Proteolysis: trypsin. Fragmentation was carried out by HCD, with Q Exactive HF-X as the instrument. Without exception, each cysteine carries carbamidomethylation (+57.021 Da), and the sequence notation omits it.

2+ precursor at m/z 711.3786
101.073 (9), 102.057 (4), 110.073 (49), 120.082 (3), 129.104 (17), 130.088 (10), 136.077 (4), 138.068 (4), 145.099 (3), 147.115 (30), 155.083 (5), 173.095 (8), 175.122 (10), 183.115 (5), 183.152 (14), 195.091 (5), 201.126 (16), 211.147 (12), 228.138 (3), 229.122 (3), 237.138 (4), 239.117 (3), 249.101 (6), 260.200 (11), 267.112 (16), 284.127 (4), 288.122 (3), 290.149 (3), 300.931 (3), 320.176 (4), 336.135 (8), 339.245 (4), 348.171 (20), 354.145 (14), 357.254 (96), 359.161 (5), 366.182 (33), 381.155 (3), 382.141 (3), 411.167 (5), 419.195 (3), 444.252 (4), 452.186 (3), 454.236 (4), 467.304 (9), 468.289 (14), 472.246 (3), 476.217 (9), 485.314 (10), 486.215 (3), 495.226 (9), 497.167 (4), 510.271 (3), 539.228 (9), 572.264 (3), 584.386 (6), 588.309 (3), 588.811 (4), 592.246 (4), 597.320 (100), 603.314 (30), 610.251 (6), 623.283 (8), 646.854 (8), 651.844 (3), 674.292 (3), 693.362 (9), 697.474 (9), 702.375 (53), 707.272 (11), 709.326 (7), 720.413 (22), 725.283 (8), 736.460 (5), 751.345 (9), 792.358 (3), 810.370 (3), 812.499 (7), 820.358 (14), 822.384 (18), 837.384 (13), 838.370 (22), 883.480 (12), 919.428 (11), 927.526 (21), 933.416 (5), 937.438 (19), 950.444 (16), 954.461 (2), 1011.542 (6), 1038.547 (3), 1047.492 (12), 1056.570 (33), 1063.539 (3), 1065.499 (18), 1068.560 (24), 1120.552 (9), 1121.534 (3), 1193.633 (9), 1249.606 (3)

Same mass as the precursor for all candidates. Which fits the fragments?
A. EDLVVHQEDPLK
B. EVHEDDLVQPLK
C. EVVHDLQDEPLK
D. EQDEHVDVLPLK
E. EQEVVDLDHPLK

Answer: B
How many b and y ions does each candidate match? 7 for A, 20 for B, 9 for C, 5 for D and 6 for E.

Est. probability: 0.99
Identified fragments:
y1	147.115
y2	260.200
y3	357.254
y4	485.314
y5	584.386
y6	697.474
y7	812.499
y8	927.526
y9	1056.570
y10	1193.633
y10^2+	597.320
y11^2+	646.854
b2	229.122
b3	366.182
b4	495.226
b5	610.251
b6	725.283
b7	838.370
b8	937.438
b9	1065.499
y1-H2O	129.104
y1-NH3	130.088
y3-H2O	339.245
y4-H2O	467.304
y4-NH3	468.289
y10-H2O^2+	588.309
y10-NH3^2+	588.811
b3-H2O	348.171
b5-H2O	592.246
b6-H2O	707.272
b7-H2O	820.358
b8-H2O	919.428
b9-H2O	1047.492
a1	102.057
a2	201.126
a7	810.370
precursor-H2O^2+	702.375
internal PL-CO	183.152
internal PL	211.147
internal VQ	228.138
internal VH	237.138
internal HE-CO	239.117
internal HE-H2O	249.101
internal HE	267.112
internal HED	382.141
internal HEDD	497.167
immonium Q	101.073
immonium H	110.073
Probably mixed in: ATEGLQAQFGEDR [z=2] - b2 173.095, y1 175.122, y2 290.149, b4 359.161, y3 419.195, b5 472.246, y4 476.217, y5 623.283, y6 751.345, y7 822.384, y8 950.444, y10 1120.552